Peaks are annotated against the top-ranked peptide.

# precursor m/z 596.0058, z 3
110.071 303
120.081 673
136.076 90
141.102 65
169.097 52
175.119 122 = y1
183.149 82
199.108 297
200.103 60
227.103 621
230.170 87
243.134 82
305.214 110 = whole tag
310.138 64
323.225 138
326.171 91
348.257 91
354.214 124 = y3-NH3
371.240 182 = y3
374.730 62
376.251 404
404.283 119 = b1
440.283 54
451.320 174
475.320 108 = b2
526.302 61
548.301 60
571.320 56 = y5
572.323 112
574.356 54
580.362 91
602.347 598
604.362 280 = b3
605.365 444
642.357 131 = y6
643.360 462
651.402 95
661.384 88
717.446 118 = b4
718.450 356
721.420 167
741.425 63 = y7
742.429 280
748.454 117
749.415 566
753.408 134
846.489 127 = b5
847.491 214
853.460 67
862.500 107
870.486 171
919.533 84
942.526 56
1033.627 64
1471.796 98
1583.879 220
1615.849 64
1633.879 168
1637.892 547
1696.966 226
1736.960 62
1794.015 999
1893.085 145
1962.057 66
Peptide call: [+304.2071]-VAELEAQVAAEPVR, probability 0.90
Modifications: a TMTpro tag on the N-terminus
Formula: C72[13C]7H133N19[15N]2O25
Intensity explained: 13%
Cleavages seen: 10 of 13
From protein: Homer protein homolog 3 (Homer3, Q9Z2X5)
Location: 230-243
Order not fixed by the main ion series: A6-Q7, A10-E11, P12-V13

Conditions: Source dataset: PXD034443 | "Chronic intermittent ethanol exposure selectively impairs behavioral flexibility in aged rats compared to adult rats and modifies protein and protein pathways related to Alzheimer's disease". The sample material stems from Rattus norvegicus. The sample: material: hippocampus; time: young adult (8 weeks old at start); tmt mix: ethanol gavage and water gavage rats; fraction: 15. Proteins were digested with trypsin. MS instrument: Q Exactive HF.